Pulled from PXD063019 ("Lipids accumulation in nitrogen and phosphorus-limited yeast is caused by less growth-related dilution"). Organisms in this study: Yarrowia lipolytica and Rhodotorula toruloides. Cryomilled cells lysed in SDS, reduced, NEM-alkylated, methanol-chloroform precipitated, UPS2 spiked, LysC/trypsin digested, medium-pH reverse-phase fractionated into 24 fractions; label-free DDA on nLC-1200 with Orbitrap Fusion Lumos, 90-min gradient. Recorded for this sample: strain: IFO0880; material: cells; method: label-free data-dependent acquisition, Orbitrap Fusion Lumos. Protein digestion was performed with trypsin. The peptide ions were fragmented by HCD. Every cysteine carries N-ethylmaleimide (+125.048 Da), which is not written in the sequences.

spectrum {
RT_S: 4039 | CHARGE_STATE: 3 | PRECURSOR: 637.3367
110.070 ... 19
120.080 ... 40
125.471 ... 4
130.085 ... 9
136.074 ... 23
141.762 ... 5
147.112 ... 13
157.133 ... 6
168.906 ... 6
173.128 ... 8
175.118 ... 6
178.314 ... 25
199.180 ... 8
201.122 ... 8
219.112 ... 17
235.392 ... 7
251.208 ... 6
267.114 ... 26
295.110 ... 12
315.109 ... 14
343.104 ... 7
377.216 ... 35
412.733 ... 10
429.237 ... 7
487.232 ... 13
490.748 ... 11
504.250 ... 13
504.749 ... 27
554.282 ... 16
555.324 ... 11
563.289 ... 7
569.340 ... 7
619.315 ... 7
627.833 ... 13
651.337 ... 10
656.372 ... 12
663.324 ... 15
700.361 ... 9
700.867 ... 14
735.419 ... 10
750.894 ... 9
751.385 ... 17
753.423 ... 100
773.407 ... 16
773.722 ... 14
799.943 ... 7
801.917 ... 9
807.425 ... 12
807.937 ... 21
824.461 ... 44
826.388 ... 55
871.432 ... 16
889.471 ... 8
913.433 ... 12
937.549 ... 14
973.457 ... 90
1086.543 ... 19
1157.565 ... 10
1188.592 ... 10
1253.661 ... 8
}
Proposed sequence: IHACLYFIAPTGHTLK (99%)
PTMs: only the fixed ones; Elemental formula: C90H136N22O22S; Matched intensity: 55%; Bond coverage: 8 of 15; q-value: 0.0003; Stretches of unproven order: I1-L5, G12-L15
Fragment matches: 147.112 -> y1, 555.324 -> y5, 656.372 -> y6, 753.423 -> y7, 377.216 -> y7++, 824.461 -> y8, 412.733 -> y8++, 937.549 -> y9, 663.324 -> b5, 826.388 -> b6, 973.457 -> b7, 487.232 -> b7++, 1086.543 -> b8, 1157.565 -> b9, 130.085 -> y1-NH3, 735.419 -> y7-H2O, 807.425 -> y8-NH3, 110.070 -> imm H, 120.080 -> imm F, 136.074 -> imm Y